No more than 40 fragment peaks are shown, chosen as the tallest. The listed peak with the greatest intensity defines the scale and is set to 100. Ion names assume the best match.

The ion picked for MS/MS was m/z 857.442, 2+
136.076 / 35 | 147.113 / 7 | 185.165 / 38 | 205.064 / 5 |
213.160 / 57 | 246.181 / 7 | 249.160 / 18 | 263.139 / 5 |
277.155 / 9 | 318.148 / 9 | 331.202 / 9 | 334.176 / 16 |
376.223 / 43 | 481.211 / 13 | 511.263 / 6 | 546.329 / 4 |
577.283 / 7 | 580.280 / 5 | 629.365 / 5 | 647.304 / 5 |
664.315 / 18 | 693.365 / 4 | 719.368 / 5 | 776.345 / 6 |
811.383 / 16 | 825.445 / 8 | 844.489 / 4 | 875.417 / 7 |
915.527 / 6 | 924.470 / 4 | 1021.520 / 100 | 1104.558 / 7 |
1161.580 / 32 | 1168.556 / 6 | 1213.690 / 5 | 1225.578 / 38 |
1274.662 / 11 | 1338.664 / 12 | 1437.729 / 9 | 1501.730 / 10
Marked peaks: 147.11: y1 +K, 246.18: y2 +V, 577.28: y5 +SDE, 664.32: y6 +S, 811.38: y7 +F, 924.47: y8 +L, 1021.52: y9 +P, 511.26: y9(2+), 1168.56: y10 +M[+15.9949], 1225.58: y11 +G, 1338.66: y12 +L, 1501.73: y13 +Y, 213.16: b2 +IV, 376.22: b3 +Y, 546.33: b5 +LG, 693.37: b6 +M[+15.9949], 1104.56: y10-CH4SO, 1161.58: y11-CH4SO, 1274.66: y12-CH4SO, 1437.73: y13-CH4SO, 629.37: b6-CH4SO, 185.17: a2, 825.45: parent-CH4SO(2+), 205.06: internal GM[+15.9949], 249.16: internal YL-CO, 263.14: internal VY, 277.16: internal YL, 318.15: internal LGM[+15.9949], 334.18: internal YLG, 481.21: internal YLGM[+15.9949], 647.30: internal PLFSSD, 136.08: imm(Y)
Call: IVYLGM[+15.9949]PLFSSDEVK (confidence 0.99)
Modifications: oxidation on M6
Formula: C79H124N16O24S
Explained intensity: 92%
From protein: Putative ATP-dependent Clp protease proteolytic subunit-like (clpR, P74466)
Organism: Synechocystis sp.
Stretches of unproven order: I1-V2, S11-E13

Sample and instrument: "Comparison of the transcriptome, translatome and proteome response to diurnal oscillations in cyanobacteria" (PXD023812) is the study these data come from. The sample analysed here came from Synechocystis sp. PCC 6803 substr. GT-I. Bead-beating lysis in 8 M urea/TEAB, DTT/CAA reduction-alkylation, Lys-C then trypsin digestion, C18 Sep-Pak cleanup; nanoLC on 50 cm C18 column, 90 min gradient, Q Exactive HF data-dependent Top 8 acquisition. Sample details: strain: PCC 6803 substrain GT-I; material: cells; medium: BG-11; setting: turbidostat photobioreactor, artificial day-night light regime, 7% CO2. The enzyme used for digestion was trypsin. Fragmentation was carried out by HCD, with Q Exactive HF as the instrument.